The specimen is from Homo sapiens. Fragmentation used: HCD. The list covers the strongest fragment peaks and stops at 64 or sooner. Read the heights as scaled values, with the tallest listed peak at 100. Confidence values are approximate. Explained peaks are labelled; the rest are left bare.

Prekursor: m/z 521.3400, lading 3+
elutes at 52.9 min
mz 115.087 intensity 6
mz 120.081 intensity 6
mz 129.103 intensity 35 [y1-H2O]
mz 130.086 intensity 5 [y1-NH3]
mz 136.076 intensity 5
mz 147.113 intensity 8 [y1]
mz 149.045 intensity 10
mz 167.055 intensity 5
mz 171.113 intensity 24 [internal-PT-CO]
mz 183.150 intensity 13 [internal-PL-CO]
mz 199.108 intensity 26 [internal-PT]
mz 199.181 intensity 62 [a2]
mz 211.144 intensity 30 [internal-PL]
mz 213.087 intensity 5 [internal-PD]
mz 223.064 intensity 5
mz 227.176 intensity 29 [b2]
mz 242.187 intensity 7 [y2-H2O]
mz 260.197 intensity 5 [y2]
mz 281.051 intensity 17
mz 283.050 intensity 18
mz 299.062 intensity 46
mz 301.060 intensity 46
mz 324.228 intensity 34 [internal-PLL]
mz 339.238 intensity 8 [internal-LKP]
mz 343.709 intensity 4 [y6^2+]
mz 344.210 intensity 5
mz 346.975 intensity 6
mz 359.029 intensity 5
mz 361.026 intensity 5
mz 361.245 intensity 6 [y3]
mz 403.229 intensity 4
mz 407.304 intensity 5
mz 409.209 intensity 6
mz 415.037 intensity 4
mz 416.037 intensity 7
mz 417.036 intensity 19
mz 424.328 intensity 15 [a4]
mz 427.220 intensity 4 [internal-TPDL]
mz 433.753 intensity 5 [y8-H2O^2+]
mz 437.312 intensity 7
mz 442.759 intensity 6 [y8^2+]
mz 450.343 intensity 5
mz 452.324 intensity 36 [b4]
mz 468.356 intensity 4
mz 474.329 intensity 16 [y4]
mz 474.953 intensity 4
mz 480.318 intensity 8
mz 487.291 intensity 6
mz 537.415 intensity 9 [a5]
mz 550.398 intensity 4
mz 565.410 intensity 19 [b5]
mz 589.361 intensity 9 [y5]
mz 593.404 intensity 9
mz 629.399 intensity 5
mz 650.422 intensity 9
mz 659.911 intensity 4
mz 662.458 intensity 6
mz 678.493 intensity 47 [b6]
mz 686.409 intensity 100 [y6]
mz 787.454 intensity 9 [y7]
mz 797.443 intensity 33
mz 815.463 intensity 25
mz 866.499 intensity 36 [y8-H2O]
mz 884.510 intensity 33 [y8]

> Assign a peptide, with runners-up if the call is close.
ILKPLLPTPDLTLK
Estimated confidence: 0.90

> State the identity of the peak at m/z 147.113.
Ion y1 is the peak at m/z 147.113: the last residue (K), charge 1+.

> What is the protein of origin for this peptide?
Protein FAM117B (FAM117B, Q6P1L5), residues 517 to 530.

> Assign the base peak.
m/z 686.409 = y6; the last 6 residues (PDLTLK), charge 1+.